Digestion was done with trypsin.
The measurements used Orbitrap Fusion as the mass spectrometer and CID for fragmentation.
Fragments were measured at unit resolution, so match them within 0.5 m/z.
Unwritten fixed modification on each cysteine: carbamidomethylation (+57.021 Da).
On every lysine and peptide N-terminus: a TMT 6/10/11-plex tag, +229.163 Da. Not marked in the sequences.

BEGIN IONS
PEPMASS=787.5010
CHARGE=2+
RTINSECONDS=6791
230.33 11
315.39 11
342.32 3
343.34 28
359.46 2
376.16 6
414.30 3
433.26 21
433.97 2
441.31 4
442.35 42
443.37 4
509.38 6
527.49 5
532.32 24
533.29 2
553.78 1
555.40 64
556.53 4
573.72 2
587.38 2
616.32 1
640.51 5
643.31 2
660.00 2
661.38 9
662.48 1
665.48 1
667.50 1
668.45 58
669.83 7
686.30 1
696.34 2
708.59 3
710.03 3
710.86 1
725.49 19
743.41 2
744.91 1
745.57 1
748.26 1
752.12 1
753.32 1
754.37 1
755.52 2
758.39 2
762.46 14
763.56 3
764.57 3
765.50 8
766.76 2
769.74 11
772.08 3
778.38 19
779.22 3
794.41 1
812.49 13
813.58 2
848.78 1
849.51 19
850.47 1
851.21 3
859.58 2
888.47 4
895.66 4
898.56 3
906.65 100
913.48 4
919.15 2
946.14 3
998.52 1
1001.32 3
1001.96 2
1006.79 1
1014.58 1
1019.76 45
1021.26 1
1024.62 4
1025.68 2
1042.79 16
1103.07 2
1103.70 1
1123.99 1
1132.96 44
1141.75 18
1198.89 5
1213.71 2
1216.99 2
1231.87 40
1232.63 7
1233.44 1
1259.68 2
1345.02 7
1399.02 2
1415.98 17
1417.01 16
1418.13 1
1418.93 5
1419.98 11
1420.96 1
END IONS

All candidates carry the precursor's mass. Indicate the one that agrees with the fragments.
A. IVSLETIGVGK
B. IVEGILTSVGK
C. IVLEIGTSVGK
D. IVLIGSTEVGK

Answer: D (IVLIGSTEVGK).

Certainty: near certain, 99%
Annotation: a1 (315.39); b1 (343.34); y1 (376.16); a2 (414.30); y2 (433.26); b2 (442.35); b2 iso1 (443.37); a3 (527.49); y3 (532.32); y3 iso1 (533.29); b3 (555.40); b3 iso1 (556.53); a4 (640.51); y4 (661.38); y4 iso1 (662.48); b4 (668.45); b5 (725.49); y5 (762.46); y5 iso1 (763.56); prec-H2O^2 (778.38); b6 (812.49); b6 iso1 (813.58); y6 (849.51); y6 iso1 (850.47); y7-H2O (888.47); b7-H2O (895.66); y7 (906.65); b7 (913.48); y8 (1019.76); b8-H2O (1024.62); b8-H2O iso1 (1025.68); b8 (1042.79); y9 (1132.96); b9 (1141.75); b10 (1198.89); y10-H2O (1213.71); y10 (1231.87)